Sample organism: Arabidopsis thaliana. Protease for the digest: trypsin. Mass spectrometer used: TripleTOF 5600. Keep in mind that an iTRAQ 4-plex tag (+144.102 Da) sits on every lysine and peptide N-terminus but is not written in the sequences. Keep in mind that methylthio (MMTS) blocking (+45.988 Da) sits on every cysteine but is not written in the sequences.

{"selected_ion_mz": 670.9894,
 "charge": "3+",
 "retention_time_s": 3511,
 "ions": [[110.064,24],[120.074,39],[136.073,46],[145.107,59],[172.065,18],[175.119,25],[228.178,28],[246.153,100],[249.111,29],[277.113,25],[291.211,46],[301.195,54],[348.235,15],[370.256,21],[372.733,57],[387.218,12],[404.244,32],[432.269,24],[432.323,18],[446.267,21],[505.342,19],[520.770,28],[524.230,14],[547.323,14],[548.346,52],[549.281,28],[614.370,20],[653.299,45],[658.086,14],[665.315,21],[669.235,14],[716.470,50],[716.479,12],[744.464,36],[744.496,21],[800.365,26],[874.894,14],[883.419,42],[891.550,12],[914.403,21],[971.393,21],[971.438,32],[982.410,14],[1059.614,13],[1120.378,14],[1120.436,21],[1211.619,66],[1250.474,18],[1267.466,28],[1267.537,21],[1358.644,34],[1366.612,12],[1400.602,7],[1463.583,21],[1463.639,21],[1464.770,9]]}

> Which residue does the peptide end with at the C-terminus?
Arginine, R.

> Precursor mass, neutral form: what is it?
A neutral mass of 2009.946 Da follows from (m/z − 1.00728) × 3.

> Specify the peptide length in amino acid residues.
Number of residues: 14.

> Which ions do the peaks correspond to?
175.119 y1 | 246.153 y2 | 653.299 y5 | 800.365 y6 | 914.403 y7 | 971.438 y8 | 1120.436 y9 | 1267.466 y10 | 1463.583 y12 | 548.346 b2 | 744.464 b4 | 372.733 b4^2 | 891.550 b5 | 446.267 b5^2 | 520.770 b6^2 | 549.281 b7^2 | 1211.619 b8 | 1358.644 b9 | 883.419 b12^2 | 1250.474 y10-17 | 874.894 b12-17^2 | 716.470 a4 | 665.315 precursor-17^3 | 370.256 int KP | 136.073 imm(Y)

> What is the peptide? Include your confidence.
MKPVFCGNFEYDAR
Probability correct: 99%

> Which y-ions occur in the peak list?
y1, y2, y5, y6, y7, y8, y9, y10 and y12.